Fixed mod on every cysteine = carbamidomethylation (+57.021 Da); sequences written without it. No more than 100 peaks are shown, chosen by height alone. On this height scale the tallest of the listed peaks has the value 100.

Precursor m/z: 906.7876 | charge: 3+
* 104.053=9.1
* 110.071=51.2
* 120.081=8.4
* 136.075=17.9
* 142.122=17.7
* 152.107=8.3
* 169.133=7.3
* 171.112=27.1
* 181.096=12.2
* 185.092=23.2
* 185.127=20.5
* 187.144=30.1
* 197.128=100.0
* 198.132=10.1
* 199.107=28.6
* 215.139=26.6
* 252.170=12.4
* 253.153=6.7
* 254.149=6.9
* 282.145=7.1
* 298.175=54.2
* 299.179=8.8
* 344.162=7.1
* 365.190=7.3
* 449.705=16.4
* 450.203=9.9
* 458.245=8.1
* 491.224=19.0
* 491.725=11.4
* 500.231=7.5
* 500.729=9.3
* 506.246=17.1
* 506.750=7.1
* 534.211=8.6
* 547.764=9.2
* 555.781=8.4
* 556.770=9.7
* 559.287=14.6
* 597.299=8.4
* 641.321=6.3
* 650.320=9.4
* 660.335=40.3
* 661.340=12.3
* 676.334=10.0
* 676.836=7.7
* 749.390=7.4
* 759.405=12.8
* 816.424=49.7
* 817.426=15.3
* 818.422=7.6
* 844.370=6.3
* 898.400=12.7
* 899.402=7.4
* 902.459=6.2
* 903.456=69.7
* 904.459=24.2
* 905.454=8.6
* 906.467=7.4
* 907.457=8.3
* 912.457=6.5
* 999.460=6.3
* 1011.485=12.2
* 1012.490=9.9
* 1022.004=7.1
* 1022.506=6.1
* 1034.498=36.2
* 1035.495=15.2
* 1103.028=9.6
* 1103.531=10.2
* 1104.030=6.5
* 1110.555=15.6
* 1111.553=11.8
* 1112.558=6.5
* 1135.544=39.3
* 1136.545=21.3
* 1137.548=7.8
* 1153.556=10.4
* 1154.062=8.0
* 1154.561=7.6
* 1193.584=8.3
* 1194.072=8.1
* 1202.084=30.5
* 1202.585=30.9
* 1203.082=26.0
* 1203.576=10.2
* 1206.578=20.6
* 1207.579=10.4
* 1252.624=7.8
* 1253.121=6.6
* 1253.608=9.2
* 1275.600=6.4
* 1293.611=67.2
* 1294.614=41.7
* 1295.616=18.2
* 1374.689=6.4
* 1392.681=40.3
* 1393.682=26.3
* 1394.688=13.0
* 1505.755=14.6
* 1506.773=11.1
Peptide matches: {"LTTPTYGDLNHLVSATMSGVTTCLR[+10.0083]": "very high"}
Mods: a heavy SILAC label on R25; Error: +0.6 ppm; Share of listed intensity explained: 71%; Residues whose order the peaks leave open: L1-T2, Y6-H11, C23-L24
Peak assignments:
imm(M)	104.05
imm(H)	110.07
imm(Y)	136.08
internal-TP-CO	171.11
internal-TP-H2O	181.10
y1	185.13
a2	187.14
b2-H2O	197.13
b2-H2O M+1	198.13
internal-TP	199.11
b2	215.14
b3-H2O	298.18
b3-H2O M+1	299.18
internal-LNH	365.19
y3	458.25
y4	559.29
y5	660.34
y5 M+1	661.34
y6	759.41
y7	816.42
y7 M+1	817.43
y7 M+2	818.42
y8	903.46
y8 M+1	904.46
y9	1034.50
y9 M+1	1035.50
y20++	1103.03
y20++ M+1	1103.53
y20++ M+2	1104.03
y10	1135.54
y10 M+1	1136.55
y10 M+2	1137.55
y21++	1153.56
y21++ M+1	1154.06
y21++ M+2	1154.56
y22++	1202.08
y22++ M+1	1202.59
y22++ M+2	1203.08
y22++ M+3	1203.58
y11	1206.58
y11 M+1	1207.58
y12-H2O	1275.60
y12	1293.61
y12 M+1	1294.61
y12 M+2	1295.62
y13	1392.68
y13 M+1	1393.68
y13 M+2	1394.69
y14	1505.76

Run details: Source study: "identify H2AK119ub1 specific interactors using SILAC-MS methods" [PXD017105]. The sample was prepared from Homo sapiens. Sample conditions: strain: HEK293T; material: nuclear extract pull-down; extract: mononucleosome pull-down, in-gel digest; bait: H2AK119ub1 mononucleosome and unmodified H2A mononucleosome mixed. Enzyme used for proteolysis: trypsin. The fragmentation method was HCD, and the measurements were made on Q Exactive.